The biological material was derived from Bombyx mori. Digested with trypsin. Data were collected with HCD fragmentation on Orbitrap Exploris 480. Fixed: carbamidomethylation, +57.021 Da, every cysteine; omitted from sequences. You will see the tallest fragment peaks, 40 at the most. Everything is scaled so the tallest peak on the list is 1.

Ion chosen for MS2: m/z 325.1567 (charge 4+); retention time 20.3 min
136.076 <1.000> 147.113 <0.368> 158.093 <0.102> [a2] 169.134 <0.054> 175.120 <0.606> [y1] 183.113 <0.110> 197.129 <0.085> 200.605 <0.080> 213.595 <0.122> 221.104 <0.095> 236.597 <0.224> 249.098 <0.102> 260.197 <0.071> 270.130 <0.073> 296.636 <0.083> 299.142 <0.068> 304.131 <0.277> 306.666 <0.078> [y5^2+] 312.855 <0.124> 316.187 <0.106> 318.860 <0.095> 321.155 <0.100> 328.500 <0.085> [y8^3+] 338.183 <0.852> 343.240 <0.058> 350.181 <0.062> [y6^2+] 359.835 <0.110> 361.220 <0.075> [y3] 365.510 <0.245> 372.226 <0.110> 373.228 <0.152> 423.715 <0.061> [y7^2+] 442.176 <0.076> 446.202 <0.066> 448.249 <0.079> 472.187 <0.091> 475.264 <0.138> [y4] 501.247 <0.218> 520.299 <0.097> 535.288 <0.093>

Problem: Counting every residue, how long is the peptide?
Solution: It contains 11 residues.

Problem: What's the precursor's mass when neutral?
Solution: Mass (neutral) 1296.598 Da, computed as (m/z − 1.00728) × 4.

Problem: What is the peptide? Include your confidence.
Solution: NAEHFSHNSVR
Reliability: confident, 99%

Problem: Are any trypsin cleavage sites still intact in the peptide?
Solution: Zero.